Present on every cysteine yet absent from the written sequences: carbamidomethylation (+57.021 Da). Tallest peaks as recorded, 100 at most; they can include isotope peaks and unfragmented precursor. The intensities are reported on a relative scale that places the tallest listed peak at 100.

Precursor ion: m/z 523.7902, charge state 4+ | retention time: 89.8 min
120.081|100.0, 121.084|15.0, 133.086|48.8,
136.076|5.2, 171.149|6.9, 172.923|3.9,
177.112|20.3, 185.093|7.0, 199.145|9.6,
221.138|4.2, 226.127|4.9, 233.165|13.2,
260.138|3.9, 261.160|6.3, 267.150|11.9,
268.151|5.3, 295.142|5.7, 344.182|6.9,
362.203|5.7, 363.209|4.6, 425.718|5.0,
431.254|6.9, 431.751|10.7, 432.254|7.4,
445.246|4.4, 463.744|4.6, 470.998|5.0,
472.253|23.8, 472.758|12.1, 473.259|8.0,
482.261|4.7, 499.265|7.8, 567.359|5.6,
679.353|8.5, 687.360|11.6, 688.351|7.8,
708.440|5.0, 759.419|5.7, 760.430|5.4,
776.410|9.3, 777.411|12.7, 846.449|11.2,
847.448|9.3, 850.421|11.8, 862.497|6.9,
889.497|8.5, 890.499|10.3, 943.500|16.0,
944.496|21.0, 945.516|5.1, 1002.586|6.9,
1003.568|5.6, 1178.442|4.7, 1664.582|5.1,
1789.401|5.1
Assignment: FFIRDPILFPSFIHSQK
Assignment confidence: 99%
Mods: none | Molecular formula: C103H150N24O23 | Calculated mass: 2091.1306 Da | Share of listed intensity explained: 54% | Source protein: Catalase (CAT, P04040) | Residues: 153-169 | Cleavage: one end was not made by the enzyme
Peak assignments: 120.08 = F immonium, 121.08 = F immonium M+1, 185.09 = int. PS, 233.17 = int. FI-CO, 261.16 = int. FI, 267.15 = a2, 268.15 = a2 M+1, 295.14 = b2, 362.20 = y3, 445.25 = b7²⁺, 463.74 = y8-NH3²⁺, 472.25 = y8²⁺, 472.76 = y8²⁺ M+1, 473.26 = y8²⁺ M+2, 499.27 = y4, 679.35 = b5, 759.42 = y6, 776.41 = b6, 846.45 = y7, 847.45 = y7 M+1, 889.50 = b7, 890.50 = y15-H2O²⁺, 943.50 = y8, 1002.59 = b8

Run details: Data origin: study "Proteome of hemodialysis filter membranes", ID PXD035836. The sample was taken from Homo sapiens. Proteins were subjected to digestion with trypsin. Ions fragmented via HCD.